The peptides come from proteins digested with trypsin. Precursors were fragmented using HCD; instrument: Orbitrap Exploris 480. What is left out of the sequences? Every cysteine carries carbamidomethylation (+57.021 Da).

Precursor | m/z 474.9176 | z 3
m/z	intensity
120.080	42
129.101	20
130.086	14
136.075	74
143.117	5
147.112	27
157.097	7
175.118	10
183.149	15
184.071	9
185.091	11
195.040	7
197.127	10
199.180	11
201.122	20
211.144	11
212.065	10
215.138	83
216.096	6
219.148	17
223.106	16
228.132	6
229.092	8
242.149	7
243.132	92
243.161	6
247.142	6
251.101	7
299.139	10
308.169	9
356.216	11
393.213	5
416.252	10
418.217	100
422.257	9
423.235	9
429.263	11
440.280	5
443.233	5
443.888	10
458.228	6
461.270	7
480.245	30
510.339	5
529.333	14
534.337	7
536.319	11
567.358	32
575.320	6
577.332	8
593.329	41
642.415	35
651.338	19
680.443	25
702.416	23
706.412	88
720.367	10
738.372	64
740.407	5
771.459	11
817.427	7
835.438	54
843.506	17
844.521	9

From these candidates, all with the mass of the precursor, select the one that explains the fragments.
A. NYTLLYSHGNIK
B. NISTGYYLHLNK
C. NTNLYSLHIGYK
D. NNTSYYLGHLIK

Best fit: D

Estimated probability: 0.99
Ions assigned: y1+ at 147.112; y4+ at 510.339; y5+ at 567.358; y6+ at 680.443; y7+ at 843.506; y7++ at 422.257; b2+ at 229.092; y1-H2O+ at 129.101; y1-NH3+ at 130.086; b2-NH3+ at 212.065; immonium Y at 136.075